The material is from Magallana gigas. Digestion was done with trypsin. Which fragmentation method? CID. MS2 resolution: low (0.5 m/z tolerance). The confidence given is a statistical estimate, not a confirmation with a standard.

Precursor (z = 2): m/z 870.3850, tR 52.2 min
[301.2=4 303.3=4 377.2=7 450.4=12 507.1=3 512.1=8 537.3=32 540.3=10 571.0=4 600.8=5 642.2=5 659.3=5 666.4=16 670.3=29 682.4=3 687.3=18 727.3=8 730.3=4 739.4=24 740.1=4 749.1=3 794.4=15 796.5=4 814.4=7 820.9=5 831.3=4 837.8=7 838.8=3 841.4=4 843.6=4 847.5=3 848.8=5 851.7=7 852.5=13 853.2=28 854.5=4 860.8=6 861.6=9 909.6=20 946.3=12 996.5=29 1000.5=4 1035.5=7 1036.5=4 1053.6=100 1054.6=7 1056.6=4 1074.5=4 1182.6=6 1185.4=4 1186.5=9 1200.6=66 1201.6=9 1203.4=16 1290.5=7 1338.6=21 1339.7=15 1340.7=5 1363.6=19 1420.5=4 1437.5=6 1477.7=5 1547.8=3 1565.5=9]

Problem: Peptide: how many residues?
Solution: 14 amino acid residues.

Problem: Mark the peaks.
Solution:
- 303.3: y2
- 450.4: y3
- 537.3: y4
- 666.4: y5
- 794.4: y6
- 909.6: y7
- 996.5: y8
- 1053.6: y9
- 1200.6: y10
- 600.8: y10^2+
- 1363.6: y11
- 682.4: y11^2+
- 1477.7: y12
- 739.4: y12^2+
- 820.9: y13^2+
- 377.2: b3
- 540.3: b4
- 687.3: b5
- 946.3: b8
- 1074.5: b9
- 1203.4: b10
- 1290.5: b11
- 1437.5: b12
- 1035.5: y9-18
- 1182.6: y10-18
- 670.3: b5-17
- 727.3: b6-17
- 814.4: b7-17
- 1056.6: b9-18
- 1186.5: b10-17
- 1547.8: b13-18
- 659.3: a5
- 861.6: p-18^2+
- 1054.6: y9 isotope
- 1201.6: y10 isotope

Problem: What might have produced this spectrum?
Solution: VYNYFGSDQESFQR
Certainty: 0.99
Lower-ranked matches: none

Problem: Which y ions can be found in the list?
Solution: y2, y3, y4, y5, y6, y7, y8, y9, y10, y11, y12 and y13.

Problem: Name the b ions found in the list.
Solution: b3, b4, b5, b8, b9, b10, b11 and b12.

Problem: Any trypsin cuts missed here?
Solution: None were missed.

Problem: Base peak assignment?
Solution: The peak at m/z 1053.6 is assigned to y9, which represents the last 9 residues (GSDQESFQR), charge 1+.